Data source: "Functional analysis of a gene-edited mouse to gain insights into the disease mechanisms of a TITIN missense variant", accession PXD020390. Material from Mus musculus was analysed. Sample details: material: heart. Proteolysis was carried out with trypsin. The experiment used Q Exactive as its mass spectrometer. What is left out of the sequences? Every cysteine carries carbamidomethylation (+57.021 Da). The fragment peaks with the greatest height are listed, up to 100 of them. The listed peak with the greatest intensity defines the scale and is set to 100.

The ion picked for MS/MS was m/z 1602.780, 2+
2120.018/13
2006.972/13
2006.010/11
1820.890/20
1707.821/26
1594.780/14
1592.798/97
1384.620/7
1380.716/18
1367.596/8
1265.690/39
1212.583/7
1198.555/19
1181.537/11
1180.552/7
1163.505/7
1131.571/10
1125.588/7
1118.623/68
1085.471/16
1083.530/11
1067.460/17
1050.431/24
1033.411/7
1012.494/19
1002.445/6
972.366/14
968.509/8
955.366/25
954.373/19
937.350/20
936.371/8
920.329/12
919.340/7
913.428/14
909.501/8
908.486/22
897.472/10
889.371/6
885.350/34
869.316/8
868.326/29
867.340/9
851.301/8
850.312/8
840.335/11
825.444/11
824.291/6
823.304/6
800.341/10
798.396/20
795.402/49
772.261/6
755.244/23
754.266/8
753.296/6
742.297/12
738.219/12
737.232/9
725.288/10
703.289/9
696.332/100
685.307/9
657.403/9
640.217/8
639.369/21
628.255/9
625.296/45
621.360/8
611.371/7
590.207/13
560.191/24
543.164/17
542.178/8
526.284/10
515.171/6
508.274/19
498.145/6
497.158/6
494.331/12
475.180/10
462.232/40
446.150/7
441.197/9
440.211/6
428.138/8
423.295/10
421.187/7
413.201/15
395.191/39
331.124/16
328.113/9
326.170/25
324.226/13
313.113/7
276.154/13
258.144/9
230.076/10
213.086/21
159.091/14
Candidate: DNTDNPDLSILWIDPDDFPLLVAYWEK - firm, 99%
Elemental formula: C149H214N32O47; Calculated monoisotopic mass: 3203.5339 Da; Matched intensity: 67%; Protein match: Calsequestrin-2 (Casq2, O09161); Residues: 294-320; Taxon: Mus musculus; Measured neutral mass: 3203.545 Da; Residues the ladder does not order: D1-N2, P6-L8, S9-I10, P15-D16, P19-L20, E26-K27
Interpreted peaks: W immonium at 159.09, int(PD) at 213.09, b2+ at 230.08, y2-H2O+ at 258.14, y2+ at 276.15, b3-H2O+ at 313.11, int(PLL) at 324.23, int(PDL) at 326.17, int(DPD) at 328.11, b3+ at 331.12, int(PDLS) at 413.20, int(AYW) at 421.19, int(PLLV) at 423.30, b4-H2O+ at 428.14, int(NPDL) at 440.21, int(IDPD) at 441.20, b4+ at 446.15, y3+ at 462.23, int(PDDF) at 475.18, int(PLLVA) at 494.33, int(PDLSI) at 526.28, b5-H2O+ at 542.18, b5-NH3+ at 543.16, b5+ at 560.19, y4+ at 625.30, int(PDLSIL) at 639.37, b6-NH3+ at 640.22, y5+ at 696.33, b7-H2O+ at 754.27, b7-NH3+ at 755.24, y6+ at 795.40, b8-H2O+ at 867.34, b8-NH3+ at 868.33, b8+ at 885.35, y7+ at 908.49, b9-H2O+ at 954.37, b9-NH3+ at 955.37, b10-H2O+ at 1067.46, b10+ at 1085.47, y9+ at 1118.62, b11-H2O+ at 1180.55, b11-NH3+ at 1181.54, b11+ at 1198.56, y10+ at 1265.69, b12-NH3+ at 1367.60, y11+ at 1380.72, y13+ at 1592.80, y14+ at 1707.82, y15+ at 1820.89, y16+ at 2006.97